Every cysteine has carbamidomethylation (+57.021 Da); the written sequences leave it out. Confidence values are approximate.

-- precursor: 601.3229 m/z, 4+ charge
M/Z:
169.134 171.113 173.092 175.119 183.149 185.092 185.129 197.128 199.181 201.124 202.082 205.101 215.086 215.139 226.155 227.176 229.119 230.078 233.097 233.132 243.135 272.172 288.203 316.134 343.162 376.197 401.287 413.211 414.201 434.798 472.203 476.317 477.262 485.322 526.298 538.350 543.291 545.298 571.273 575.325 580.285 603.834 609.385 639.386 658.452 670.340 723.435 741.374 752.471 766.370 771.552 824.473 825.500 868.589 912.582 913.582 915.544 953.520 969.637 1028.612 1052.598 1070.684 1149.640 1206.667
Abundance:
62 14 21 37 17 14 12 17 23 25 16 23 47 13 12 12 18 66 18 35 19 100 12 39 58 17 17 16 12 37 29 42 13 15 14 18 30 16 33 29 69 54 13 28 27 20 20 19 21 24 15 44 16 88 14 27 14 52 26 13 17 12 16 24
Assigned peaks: 175.119: y(1); 288.203: y(2); 401.287: y(3); 538.350: y(4); 609.385: y(5); 723.435: y(6); 824.473: y(7); 953.520: y(8); 477.262: y(8)^2; 1052.598: y(9); 1149.640: y(10); 575.325: y(10)^2; 1206.667: y(11); 603.834: y(11)^2; 230.078: b(2); 343.162: b(3); 472.203: b(4); 571.273: b(5); 670.340: b(6); 741.374: b(7); 202.082: a(2); 414.201: internal AIND
ID: NDIEVVAINDLGPVETNAHLLR (prob. 0.99)
PTMs: none
Chemical formula: C104H172N30O35
Calculated mass: 2401.2601 Da
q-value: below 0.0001
Protein match: Glyceraldehyde-3-phosphate dehydrogenase (Pden_4465, A1BAI5)
Location: 27-48
Taxon: Paracoccus denitrificans
Order taken from the database: N1-D2, I8-L11

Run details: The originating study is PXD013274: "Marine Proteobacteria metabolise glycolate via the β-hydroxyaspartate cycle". In terms of species, the sample is from Paracoccus denitrificans PD1222. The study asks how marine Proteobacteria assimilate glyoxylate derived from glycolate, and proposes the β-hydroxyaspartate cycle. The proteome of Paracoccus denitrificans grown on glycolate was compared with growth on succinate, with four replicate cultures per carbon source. Conditions of this sample: strain: PD1222; material: cells; time: mid-exponential phase; extract: SDS lysate, tryptic peptides (SP3). Protease: trypsin. MS used: Q Exactive.